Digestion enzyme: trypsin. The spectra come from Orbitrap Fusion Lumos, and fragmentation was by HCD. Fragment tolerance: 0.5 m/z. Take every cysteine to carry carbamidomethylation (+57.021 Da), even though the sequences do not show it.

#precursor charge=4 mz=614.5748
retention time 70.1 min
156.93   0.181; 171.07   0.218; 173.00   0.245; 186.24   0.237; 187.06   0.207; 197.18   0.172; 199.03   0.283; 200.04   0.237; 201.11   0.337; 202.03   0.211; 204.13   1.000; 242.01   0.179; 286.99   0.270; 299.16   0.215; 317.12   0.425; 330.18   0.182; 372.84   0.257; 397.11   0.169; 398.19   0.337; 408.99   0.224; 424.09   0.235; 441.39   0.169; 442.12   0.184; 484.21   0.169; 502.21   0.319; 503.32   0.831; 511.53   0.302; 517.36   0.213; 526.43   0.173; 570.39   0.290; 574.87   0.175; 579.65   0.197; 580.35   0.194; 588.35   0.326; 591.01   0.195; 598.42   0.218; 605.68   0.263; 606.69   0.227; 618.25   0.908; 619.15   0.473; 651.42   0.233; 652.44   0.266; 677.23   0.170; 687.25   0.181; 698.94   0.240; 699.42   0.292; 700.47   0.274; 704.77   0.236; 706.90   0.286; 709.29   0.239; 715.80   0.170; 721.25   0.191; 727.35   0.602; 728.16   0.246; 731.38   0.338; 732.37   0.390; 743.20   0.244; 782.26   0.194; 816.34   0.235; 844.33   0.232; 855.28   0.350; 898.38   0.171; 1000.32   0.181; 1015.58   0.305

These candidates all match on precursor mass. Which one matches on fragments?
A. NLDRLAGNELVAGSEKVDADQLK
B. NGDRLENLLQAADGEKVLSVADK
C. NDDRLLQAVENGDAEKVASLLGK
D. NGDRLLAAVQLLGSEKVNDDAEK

Option C: NDDRLLQAVENGDAEKVASLLGK.

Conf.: high, 99%
Annotation:
204.13 y(2)
299.16 y(3)-18
317.12 y(3) or a(3)
517.36 y(5)
588.35 y(6)
651.42 y(13)^2
709.29 b(6)-18
715.80 y(14)^2
727.35 b(6)
728.16 b(6) 13C
855.28 b(7)
1015.58 y(10)